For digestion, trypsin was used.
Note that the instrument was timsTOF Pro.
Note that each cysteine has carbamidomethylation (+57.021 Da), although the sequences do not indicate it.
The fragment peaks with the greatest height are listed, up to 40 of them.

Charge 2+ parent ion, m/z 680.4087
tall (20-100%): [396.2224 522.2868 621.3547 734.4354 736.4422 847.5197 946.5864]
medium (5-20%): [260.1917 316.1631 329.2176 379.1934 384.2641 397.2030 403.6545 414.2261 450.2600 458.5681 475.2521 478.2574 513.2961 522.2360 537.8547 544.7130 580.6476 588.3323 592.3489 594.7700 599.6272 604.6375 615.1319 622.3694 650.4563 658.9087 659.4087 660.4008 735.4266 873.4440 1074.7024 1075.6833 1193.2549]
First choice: ELK(carb)VLLVDFLK (very likely, 90%)
Modifications: carbamylation on K3
Precursor mass error: -10.6 ppm
Neutral mass: 1358.803 Da
Peak identities: 260.1917 y2; 396.2224 b3-18; 397.2030 b3-17; 414.2261 b3; 475.2521 internal LVDF; 513.2961 b4; 522.2868 y4; 621.3547 y5; 734.4354 y6; 847.5197 y7; 946.5864 y8